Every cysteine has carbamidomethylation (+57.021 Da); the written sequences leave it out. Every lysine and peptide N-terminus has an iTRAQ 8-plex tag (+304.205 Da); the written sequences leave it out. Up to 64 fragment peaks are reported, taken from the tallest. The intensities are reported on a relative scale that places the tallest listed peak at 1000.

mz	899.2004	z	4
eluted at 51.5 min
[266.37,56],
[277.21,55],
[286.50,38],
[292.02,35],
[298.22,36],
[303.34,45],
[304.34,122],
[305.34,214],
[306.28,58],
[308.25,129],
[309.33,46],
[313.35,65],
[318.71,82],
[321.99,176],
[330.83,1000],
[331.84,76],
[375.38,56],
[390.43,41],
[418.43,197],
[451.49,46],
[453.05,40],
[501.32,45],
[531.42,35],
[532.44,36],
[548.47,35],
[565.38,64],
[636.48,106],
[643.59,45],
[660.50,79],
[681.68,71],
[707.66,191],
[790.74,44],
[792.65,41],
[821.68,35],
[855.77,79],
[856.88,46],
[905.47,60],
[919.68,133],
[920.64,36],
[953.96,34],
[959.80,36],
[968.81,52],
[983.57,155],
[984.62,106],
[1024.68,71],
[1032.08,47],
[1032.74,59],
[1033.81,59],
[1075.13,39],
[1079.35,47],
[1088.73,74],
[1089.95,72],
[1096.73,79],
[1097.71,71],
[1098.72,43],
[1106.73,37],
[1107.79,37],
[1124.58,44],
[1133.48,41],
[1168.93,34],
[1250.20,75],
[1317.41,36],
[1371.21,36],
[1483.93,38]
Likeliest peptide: LM(+15.99)AAM(+15.99)EIFSAQQQEDIKDEDEREAR
Confidence: 99%
Mods: oxidation on M2 and oxidation on M5
Chemical formula: C136[13C]14H245N41[15N]2O54S2
Error: +3.5 ppm
Intensity explained: 46%
Cleavages seen: 9 of 24
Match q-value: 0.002
Annotation:
266.37 y4²⁺
318.71 b3²⁺
321.99 y5-H2O²⁺
330.83 y5²⁺
375.38 y3
390.43 a1
418.43 b1
531.42 y4
565.38 b2
636.48 b3
660.50 y5
707.66 b4
983.57 b6
984.62 b6 13C
1096.73 b7

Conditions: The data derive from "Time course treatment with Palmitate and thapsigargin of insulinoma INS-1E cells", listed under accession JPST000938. The sample was taken from Rattus rattus. The sample: material: INS-1E insulinoma cells; strain: INS-1E. For digestion, trypsin was used. Note that the data were acquired on LTQ Orbitrap Velos with CID fragmentation. Fragment m/z values are accurate only to about 0.5.